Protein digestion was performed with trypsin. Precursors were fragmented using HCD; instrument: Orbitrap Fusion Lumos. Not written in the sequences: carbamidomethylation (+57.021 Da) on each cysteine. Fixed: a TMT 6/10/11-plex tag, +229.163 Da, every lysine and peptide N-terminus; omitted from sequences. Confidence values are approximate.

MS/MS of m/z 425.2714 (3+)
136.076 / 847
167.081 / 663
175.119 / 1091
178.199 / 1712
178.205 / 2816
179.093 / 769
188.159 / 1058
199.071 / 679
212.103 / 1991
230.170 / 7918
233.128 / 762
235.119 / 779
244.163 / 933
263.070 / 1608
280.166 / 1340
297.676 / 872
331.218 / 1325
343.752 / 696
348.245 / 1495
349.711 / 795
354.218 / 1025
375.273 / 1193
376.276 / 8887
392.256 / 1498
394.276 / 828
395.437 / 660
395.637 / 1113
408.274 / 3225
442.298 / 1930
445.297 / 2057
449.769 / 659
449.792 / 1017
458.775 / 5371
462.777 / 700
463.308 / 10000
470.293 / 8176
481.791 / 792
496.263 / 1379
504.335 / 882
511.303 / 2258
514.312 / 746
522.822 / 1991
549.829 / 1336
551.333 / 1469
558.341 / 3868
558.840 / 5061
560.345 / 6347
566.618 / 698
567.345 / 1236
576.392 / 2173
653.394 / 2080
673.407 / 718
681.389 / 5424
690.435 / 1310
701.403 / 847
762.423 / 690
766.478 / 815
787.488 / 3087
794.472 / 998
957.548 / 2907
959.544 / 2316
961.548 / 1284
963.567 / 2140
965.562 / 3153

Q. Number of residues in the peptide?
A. 7 residues in total.

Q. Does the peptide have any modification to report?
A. None.

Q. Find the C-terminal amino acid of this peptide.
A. The residue is lysine (K).

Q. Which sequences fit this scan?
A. TRPNLSK 99%

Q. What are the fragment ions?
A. {"tag ion": 230.17, "b2²⁺": 244.16, "b1": 331.22, "b4²⁺": 349.71, "y1": 376.28, "y2-H2O": 445.30, "b6²⁺": 449.77, "y2": 463.31, "b2-NH3": 470.29, "b3-NH3": 567.35, "y3": 576.39, "y4-NH3": 673.41, "b4-NH3": 681.39, "y4": 690.44, "y5": 787.49, "b5-NH3": 794.47}

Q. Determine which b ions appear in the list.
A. b1, b2, b4 and b6.